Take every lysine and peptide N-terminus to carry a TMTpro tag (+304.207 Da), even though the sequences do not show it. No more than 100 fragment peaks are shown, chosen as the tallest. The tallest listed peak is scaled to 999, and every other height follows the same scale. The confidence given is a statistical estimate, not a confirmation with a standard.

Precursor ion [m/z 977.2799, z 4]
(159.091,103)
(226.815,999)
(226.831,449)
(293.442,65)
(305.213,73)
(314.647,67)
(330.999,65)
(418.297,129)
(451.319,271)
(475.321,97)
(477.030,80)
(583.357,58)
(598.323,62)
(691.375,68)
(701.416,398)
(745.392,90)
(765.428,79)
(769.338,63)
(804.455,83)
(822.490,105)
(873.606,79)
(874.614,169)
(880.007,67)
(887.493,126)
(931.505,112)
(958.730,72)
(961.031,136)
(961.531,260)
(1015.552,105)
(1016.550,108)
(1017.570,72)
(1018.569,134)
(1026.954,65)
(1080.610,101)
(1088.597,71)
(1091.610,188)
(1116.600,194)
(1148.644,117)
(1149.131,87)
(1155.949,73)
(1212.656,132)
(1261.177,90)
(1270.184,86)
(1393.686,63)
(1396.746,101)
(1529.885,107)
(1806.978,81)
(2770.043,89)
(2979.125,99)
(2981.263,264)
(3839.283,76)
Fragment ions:
ion	m/z
y1	451.319
y7(2+)	583.357
y10	1529.885
y13(2+)	961.031
y14(2+)	1017.570
b1	418.297
b2	475.321
b4	701.416
b5	887.493
b6	1015.552
b7	1116.600
a7	1088.597
W immonium	159.091
whole tag	305.213
y13(2+)+i	961.531
b6+i	1016.550
Likeliest peptide: LGPEWQTPGVNGANFIYDINHLAYRPNLK
Probability correct: 0.90
Elemental formula: C168[13C]14H275N43[15N]4O48
Calculated mass: 3905.0874 Da
Precursor error: +0.8 ppm
Explained intensity: 33%
Backbone bonds with an ion: 11 of 28
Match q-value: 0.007
Observed mass: 3905.090 Da
Residues whose order the peaks leave open: P3-E4, P8-F15, Y17-I19, N20-L22, A23-L28

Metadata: The sample was sourced from Bdellovibrio bacteriovorus HD100. Recorded for this sample: strain: HD100 and K-12 MG1655; material: cell pellet; genotype: wild type; medium: Ca/HEPES buffer. Proteolytic enzyme: trypsin. MS/MS acquired on Orbitrap Fusion Lumos.